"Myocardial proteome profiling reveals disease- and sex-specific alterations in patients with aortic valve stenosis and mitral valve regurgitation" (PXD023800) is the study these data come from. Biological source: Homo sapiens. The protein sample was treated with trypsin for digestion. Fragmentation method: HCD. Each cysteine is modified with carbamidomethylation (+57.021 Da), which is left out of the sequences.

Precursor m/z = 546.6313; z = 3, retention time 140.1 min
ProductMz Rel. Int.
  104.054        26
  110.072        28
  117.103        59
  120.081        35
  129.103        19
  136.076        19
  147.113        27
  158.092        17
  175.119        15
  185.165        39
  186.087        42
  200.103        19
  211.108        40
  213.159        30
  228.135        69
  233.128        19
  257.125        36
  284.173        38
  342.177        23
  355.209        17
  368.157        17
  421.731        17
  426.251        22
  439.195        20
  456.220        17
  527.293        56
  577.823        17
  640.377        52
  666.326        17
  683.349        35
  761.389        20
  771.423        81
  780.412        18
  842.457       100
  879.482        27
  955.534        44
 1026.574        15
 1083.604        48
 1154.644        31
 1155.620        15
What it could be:
- VQNAAAGALAMLTAAHK 0.99
Mods: none; Backbone bonds with an ion: 14 of 16; Organism: Homo sapiens; Neutral mass: 1636.872 Da
Interpreted peaks: Imm-M = 104.054, Imm-H = 110.072, y1-H2O = 129.103, y1 = 147.113, NA-CO internal = 158.092, NA internal = 186.087, AAG internal = 200.103, b2-NH3 = 211.108, b2 = 228.135, NAA internal = 257.125, y2 = 284.173, b3 = 342.177, y3 = 355.209, y8²⁺ = 421.731, y4 = 426.251, y5 = 527.293, y12²⁺ = 577.823, y6 = 640.377, b8-NH3 = 666.326, b8 = 683.349, y16-NH3²⁺ = 761.389, y7 = 771.423, y8 = 842.457, y9 = 955.534, y10 = 1026.574, y11 = 1083.604, y12 = 1154.644